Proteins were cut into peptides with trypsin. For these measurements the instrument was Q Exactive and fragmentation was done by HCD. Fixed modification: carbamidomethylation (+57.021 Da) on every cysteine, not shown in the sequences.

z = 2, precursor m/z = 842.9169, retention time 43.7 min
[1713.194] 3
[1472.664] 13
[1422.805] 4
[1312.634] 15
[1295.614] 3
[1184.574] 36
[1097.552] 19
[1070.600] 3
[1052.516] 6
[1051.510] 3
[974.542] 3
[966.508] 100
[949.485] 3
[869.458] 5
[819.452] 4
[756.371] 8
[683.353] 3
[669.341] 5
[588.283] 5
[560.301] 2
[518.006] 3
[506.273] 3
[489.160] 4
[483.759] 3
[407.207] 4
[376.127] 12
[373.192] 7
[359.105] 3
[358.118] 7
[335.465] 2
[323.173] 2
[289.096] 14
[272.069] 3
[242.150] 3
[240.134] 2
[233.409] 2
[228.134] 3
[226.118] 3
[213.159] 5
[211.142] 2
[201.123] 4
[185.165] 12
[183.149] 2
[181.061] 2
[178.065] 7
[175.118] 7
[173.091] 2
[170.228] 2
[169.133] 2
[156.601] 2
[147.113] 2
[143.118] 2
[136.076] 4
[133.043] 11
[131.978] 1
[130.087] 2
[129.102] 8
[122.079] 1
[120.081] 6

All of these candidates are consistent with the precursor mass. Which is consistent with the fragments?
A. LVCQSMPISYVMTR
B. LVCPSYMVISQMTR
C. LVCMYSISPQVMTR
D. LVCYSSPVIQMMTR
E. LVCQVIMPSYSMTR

A = LVCQSMPISYVMTR. b and y ion matches: 15 for A, 6 for B, 8 for C, 6 for D and 7 for E.

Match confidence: almost certain, 99%
Peak annotations: 966.51 (y8+), 1184.57 (y10+), 1097.55 (y9+), 1312.63 (y11+), 289.10 (internal CQ), 1472.66 (y12+), 185.17 (a2+), 376.13 (internal CQS), 133.04 (Imm-C(cam)), 756.37 (y6+), 358.12 (internal CQS-H2O), 373.19 (b3+), 175.12 (y1+), 213.16 (b2+), 869.46 (y7+), 588.28 (b5+), 669.34 (y5+), 136.08 (Imm-Y), 407.21 (y3+), 201.12 (internal IS), 949.49 (y8-NH3+), 1295.61 (y11-NH3+), 506.27 (y4+), 483.76 (y8++), 211.14 (internal PI), 183.15 (internal PI-CO)